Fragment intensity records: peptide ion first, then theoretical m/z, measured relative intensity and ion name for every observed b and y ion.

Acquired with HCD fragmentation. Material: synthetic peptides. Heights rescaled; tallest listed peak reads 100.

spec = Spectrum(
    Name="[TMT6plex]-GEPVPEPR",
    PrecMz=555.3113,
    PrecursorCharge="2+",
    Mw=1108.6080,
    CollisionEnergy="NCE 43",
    peaks=[(175.1190,42,"y1"),(272.1717,100,"y2"),(287.1917,11,"b1"),(416.2343,41,"b2"),(498.2671,6,"y4"),(513.2870,18,"b3"),(612.3555,29,"b4"),(694.3882,13,"y6"),(838.4508,10,"b6")]
)

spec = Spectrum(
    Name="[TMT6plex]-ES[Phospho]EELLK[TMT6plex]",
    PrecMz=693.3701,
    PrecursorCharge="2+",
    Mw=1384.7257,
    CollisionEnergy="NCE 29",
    peaks=[(359.2128,54,"b1"),(376.2757,100,"y1"),(489.3598,48,"y2"),(526.2112,26,"b2"),(602.4438,46,"y3"),(655.2538,12,"b3"),(731.4865,27,"y4"),(784.2963,25,"b4"),(860.5291,48,"y5"),(897.3804,18,"b5"),(1010.4645,19,"b6"),(1027.5275,7,"y6")]
)

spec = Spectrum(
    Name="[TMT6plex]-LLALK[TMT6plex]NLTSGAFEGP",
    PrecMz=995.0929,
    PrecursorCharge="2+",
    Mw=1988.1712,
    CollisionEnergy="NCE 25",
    peaks=[(173.0921,3,"y2"),(302.1347,2,"y3"),(343.2543,4,"b1"),(449.2031,3,"y4"),(456.3383,3,"b2"),(527.3754,4,"b3"),(612.9258,2,"b7 2+"),(640.4595,4,"b4"),(663.4497,4,"b8 2+"),(664.2937,3,"y7"),(706.9657,4,"b9 2+"),(735.4764,4,"b10 2+"),(765.3414,3,"y8"),(770.9950,22,"b11 2+"),(844.5292,35,"b12 2+"),(909.0505,100,"b13 2+"),(937.5612,59,"b14 2+"),(997.7174,4,"b5"),(1224.8444,5,"b7"),(1325.8921,5,"b8"),(1349.7262,2,"y11"),(1412.9241,3,"b9"),(1540.9827,3,"b11"),(1646.9315,2,"y14")]
)

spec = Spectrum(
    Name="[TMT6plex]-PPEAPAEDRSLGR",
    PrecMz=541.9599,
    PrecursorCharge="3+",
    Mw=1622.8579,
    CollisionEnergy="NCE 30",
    peaks=[(175.1190,17,"y1"),(232.1404,5,"y2"),(294.6824,70,"y5 2+"),(327.2230,3,"b1"),(345.2245,4,"y3"),(352.1959,100,"y6 2+"),(432.2565,15,"y4"),(500.7621,9,"y9 2+"),(536.2807,81,"y10 2+"),(553.3184,57,"b3"),(588.3576,6,"y5"),(596.8116,5,"b9 2+"),(600.8020,4,"y11 2+"),(624.3555,53,"b4"),(640.3276,2,"b10 2+"),(649.3284,36,"y12 2+"),(696.8697,4,"b11 2+"),(703.3846,3,"y6"),(725.3804,25,"b12 2+"),(792.4453,9,"b6"),(921.4879,38,"b7"),(1000.5170,2,"y9"),(1036.5149,22,"b8"),(1071.5542,2,"y10"),(1297.6495,3,"y12")]
)

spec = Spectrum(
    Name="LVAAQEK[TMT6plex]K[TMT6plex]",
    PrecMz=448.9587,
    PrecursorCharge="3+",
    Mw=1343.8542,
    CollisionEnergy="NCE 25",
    peaks=[(213.1598,14,"b2"),(284.1969,4,"b3"),(367.2704,6,"y2 2+"),(376.2757,5,"y1"),(431.7917,11,"y3 2+"),(495.8210,18,"y4 2+"),(531.3396,22,"y5 2+"),(566.8582,100,"y6 2+"),(616.3923,6,"y7 2+")]
)

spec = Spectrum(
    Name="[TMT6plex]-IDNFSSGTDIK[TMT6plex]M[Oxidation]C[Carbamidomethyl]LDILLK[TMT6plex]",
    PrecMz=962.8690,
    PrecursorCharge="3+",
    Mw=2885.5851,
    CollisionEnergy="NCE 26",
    peaks=[(343.2543,33,"b1"),(376.2757,100,"y1"),(458.2812,67,"b2"),(489.3598,33,"y2"),(715.5280,67,"y4"),(818.9510,33,"b11 2+"),(861.0271,67,"y10 2+"),(1086.5396,67,"b15 2+"),(1166.5527,67,"b9")]
)

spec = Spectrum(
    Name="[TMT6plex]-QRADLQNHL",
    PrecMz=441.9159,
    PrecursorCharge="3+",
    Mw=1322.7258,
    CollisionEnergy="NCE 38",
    peaks=[(132.1019,7,"y1"),(257.6686,10,"b2 2+"),(269.1608,16,"y2"),(293.1871,2,"b3 2+"),(350.7006,94,"b4 2+"),(358.2288,9,"b1"),(383.2037,53,"y3"),(407.2426,18,"b5 2+"),(471.2719,70,"b6 2+"),(511.2623,3,"y4"),(528.2934,100,"b7 2+"),(596.8229,2,"b8 2+"),(624.3464,2,"y5"),(700.3940,7,"b4"),(813.4780,4,"b5"),(941.5366,5,"b6"),(1055.5795,4,"b7")]
)

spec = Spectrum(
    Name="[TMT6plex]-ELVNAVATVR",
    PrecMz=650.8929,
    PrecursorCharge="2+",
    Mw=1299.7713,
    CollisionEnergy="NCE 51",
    peaks=[(175.1190,65,"y1"),(274.1874,11,"y2"),(359.2128,100,"b1"),(375.2350,4,"y3"),(446.2722,5,"y4"),(472.2969,79,"b2"),(545.3406,3,"y5"),(571.3653,58,"b3"),(616.3777,2,"y6"),(685.4082,84,"b4"),(730.4206,3,"y7"),(756.4453,29,"b5"),(855.5137,3,"b6"),(942.5731,2,"y9")]
)

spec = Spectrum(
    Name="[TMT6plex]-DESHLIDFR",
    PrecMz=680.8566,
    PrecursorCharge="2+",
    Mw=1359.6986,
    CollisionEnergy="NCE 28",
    peaks=[(175.1190,5,"y1"),(322.1874,100,"y2"),(345.1971,5,"b1"),(349.6690,2,"b4 2+"),(406.2110,3,"b5 2+"),(437.2143,1,"y3"),(462.7531,1,"b6 2+"),(474.2397,4,"b2"),(520.2665,6,"b7 2+"),(561.2718,2,"b3"),(593.8007,2,"b8 2+"),(663.3824,1,"y5"),(698.3307,5,"b4"),(800.4413,1,"y6"),(811.4147,5,"b5"),(887.4734,3,"y7"),(924.4988,4,"b6"),(1016.5160,2,"y8"),(1039.5258,51,"b7"),(1186.5941,2,"b8")]
)

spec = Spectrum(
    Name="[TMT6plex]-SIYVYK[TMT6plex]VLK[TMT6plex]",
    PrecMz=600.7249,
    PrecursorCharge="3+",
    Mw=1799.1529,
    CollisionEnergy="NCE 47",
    peaks=[(317.2022,100,"b1"),(376.2757,70,"y1"),(430.2863,76,"b2"),(473.3467,6,"y4 2+"),(489.3598,50,"y2"),(554.8784,8,"y5 2+"),(588.4282,31,"y3"),(593.3496,98,"b3"),(604.4125,5,"y6 2+"),(606.8733,23,"b6 2+"),(656.4075,4,"b7 2+"),(685.9442,5,"y7 2+"),(692.4180,55,"b4"),(712.9495,4,"b8 2+"),(742.4863,2,"y8 2+"),(855.4814,23,"b5"),(945.6861,5,"y4")]
)